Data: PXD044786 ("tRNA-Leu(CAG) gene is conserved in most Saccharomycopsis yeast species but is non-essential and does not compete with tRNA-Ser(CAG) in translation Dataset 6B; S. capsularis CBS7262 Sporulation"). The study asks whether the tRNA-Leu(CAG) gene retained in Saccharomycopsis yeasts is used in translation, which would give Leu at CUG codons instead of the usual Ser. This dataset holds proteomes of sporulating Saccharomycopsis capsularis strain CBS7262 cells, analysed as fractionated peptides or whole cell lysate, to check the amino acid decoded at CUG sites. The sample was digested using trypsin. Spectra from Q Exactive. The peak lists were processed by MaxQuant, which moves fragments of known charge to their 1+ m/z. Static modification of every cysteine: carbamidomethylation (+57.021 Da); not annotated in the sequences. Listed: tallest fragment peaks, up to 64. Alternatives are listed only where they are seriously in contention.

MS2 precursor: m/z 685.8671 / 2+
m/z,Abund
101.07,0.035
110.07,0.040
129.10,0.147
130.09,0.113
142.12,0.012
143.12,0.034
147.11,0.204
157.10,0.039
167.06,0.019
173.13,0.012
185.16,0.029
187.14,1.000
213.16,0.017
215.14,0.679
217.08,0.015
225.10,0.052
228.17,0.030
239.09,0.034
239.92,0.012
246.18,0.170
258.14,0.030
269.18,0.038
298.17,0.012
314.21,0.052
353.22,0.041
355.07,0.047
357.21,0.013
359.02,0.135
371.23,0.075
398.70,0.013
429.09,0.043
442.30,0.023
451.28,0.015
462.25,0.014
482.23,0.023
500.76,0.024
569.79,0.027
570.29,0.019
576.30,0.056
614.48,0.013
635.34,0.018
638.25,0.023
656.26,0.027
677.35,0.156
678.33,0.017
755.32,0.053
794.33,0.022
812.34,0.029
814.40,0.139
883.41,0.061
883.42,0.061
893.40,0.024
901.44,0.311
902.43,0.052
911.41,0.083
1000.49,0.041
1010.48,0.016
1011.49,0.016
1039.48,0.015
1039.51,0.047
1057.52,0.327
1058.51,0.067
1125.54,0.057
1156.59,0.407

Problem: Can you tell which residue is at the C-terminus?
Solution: Lysine (K).

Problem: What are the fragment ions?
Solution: y1 at 147.11 | y2 at 246.18 | y4 at 462.25 | y5 at 576.30 | y6 at 677.35 | y7 at 814.40 | y8 at 901.44 | y9 at 1000.49 | y9 2+ at 500.76 | y10 at 1057.52 | y11 at 1156.59 | y12 2+ at 635.34 | b2 at 215.14 | b3 at 314.21 | b4 at 371.23 | b11 at 1125.54 | y1-H2O at 129.10 | y1-NH3 at 130.09 | y2-H2O at 228.17 | y3-H2O at 357.21 | y7-H2O 2+ at 398.70 | y8-H2O at 883.42 | y10-H2O at 1039.51 | y11-H2O 2+ at 569.79 | y11-NH3 2+ at 570.29 | b4-H2O at 353.22 | a2 at 187.14 | internal VG at 157.10 | internal LV-CO at 185.16 | internal LV at 213.16 | internal SE at 217.08 | internal SH at 225.10 | immonium H at 110.07

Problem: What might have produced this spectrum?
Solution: TLVGVSHTNSEVK
Match probability: 99%

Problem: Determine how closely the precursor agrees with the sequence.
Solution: Calculated m/z 685.8673 implies an error of -0.4 ppm.